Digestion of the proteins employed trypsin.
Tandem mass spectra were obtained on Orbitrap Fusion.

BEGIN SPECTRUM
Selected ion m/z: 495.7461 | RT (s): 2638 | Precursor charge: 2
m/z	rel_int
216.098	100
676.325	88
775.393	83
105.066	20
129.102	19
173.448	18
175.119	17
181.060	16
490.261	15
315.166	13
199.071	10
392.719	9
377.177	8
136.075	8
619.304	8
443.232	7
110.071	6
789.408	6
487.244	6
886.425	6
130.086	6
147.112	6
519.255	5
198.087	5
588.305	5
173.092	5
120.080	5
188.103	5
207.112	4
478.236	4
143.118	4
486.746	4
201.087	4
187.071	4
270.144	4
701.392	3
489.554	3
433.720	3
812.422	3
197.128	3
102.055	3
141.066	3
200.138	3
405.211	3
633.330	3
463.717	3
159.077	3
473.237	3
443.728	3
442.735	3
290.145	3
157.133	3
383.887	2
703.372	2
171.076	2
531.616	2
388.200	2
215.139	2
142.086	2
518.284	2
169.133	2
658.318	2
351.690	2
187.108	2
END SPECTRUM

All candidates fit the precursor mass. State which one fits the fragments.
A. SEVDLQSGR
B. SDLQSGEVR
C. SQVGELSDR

SQVGELSDR (C).

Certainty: 99%
Fragment matches: imm. E (102.055), internal-GE-CO (159.077), y1 (175.119), internal-GE (187.071), a2 (188.103), b2-H2O (198.087), b2-NH3 (199.071), b2 (216.098), y2 (290.145), b3 (315.166), y3 (377.177), y7 2+ (388.200), y4-NH3 (473.237), y4 (490.261), y5 (619.304), y6-H2O (658.318), y6 (676.325), y7 (775.393), y8-NH3 (886.425)